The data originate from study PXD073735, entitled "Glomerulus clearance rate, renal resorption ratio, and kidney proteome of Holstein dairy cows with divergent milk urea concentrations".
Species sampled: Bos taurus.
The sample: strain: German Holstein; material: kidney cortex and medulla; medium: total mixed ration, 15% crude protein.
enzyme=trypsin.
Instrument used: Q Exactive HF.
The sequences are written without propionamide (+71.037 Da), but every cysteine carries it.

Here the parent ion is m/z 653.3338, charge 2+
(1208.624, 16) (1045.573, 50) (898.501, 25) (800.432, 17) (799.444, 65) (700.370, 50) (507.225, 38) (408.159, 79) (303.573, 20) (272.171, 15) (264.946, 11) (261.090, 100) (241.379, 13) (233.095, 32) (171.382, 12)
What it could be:
- PM[+31.9898]FVVNTNVPR 0.90
Molecular formula: C57H92N16O17S
Error: -1.3 ppm
Matched intensity: 84%
Cleavages seen: 5 of 10
Protein: Macrophage migration inhibitory factor (MIF, P80177)
Residues: 2-12
Taxon: Bos taurus
Labelled peaks: 272.171 (y2); 700.370 (y6); 799.444 (y7); 898.501 (y8); 1045.573 (y9); 261.090 (b2); 408.159 (b3); 507.225 (b4); 233.095 (a2)